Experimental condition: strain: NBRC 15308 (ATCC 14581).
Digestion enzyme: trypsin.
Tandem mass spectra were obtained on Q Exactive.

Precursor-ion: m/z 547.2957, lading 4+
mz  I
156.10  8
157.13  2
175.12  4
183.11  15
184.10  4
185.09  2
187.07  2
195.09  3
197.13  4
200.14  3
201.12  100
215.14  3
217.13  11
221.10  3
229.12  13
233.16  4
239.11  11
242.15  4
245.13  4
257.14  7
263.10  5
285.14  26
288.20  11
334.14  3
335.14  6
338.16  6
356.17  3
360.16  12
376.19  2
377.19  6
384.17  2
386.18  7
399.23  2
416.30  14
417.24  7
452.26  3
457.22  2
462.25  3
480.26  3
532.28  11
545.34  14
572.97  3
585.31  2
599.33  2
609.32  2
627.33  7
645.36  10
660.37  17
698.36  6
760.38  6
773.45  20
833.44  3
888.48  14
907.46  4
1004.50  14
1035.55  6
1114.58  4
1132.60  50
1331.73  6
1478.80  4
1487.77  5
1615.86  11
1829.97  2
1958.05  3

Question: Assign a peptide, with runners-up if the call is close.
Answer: DLGALTHFAKPFDIDEIRK (99%)

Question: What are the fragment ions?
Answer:
197.13	internal LT-H2O
200.14	y3-NH3++
201.12	a2
215.14	internal LT
217.13	internal PF-CO
221.10	internal TH-H2O
229.12	b2
239.11	internal TH
242.15	internal LGA
245.13	internal PF
257.14	internal HF-CO
263.10	internal FD
285.14	internal HF
356.17	internal HFA
360.16	internal PFD
376.19	internal FDI
386.18	internal THF
416.30	y3
457.22	internal THFA
545.34	y4
572.97	y14+++
660.37	y5
698.36	b13-H2O++
773.45	y6
888.48	y7
1035.55	y8
1114.58	y9-H2O
1132.60	y9
1331.73	y11
1478.80	y12
1615.86	y13
1958.05	y17

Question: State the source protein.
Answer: Sporulation initiation phosphotransferase F (spo0F, A0A0B6AKN8), residues 94 to 112.

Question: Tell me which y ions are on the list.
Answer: y3, y4, y5, y6, y7, y8, y9, y11, y12, y13, y14 and y17.

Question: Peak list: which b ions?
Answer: b2.